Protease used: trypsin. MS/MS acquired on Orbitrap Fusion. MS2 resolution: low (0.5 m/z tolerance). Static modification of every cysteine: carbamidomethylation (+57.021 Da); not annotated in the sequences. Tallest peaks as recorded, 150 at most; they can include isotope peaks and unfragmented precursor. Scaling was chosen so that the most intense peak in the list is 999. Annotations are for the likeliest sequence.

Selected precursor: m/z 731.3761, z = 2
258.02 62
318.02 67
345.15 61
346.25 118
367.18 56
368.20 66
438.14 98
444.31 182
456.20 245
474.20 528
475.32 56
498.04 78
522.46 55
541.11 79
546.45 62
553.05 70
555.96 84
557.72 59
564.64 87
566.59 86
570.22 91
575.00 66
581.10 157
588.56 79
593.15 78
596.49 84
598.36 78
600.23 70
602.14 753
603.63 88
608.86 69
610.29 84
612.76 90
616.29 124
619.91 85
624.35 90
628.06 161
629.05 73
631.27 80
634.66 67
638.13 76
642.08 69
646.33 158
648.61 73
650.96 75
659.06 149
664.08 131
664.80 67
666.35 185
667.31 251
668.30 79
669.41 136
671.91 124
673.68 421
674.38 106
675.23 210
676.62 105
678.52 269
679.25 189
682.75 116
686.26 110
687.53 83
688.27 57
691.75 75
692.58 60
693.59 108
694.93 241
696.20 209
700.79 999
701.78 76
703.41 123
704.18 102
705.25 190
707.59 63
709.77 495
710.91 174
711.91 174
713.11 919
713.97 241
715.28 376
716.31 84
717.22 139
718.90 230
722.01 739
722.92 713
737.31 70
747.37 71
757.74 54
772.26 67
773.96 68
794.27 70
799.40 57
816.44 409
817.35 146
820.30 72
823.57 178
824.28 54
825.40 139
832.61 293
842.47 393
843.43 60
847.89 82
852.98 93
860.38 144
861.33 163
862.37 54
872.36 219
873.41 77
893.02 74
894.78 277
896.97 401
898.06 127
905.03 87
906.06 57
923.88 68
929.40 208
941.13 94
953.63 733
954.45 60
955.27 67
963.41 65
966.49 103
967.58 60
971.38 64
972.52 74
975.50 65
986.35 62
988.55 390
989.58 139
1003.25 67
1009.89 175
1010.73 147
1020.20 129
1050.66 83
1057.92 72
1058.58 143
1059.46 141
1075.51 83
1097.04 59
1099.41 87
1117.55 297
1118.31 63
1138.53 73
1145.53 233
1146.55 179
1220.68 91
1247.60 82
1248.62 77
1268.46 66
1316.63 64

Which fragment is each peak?
345.15 y3
474.20 y4
602.14 y5
715.28 y6
816.44 y7
929.40 y8
1058.58 y9
1145.53 y10
646.33 b7
747.37 b8
860.38 b9
988.55 b10
1117.55 b11
799.40 y7-NH3
842.47 b9-H2O
971.38 b10-NH3
1099.41 b11-H2O
456.20 y4-H2O or y8-H2O++
722.01 precursor-H2O++
475.32 y4 isotope
716.31 y6 isotope
817.35 y7 isotope
843.43 b9-H2O isotope
989.58 b10 isotope
1146.55 y10 isotope

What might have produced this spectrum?
- SSAASELTLQEPTK (99%)

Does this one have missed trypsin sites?
No.

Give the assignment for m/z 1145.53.
That's y10 at m/z 1145.53, in other words the last 10 residues (SELTLQEPTK), charge 1+.

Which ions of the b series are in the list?
b7, b8, b9, b10 and b11.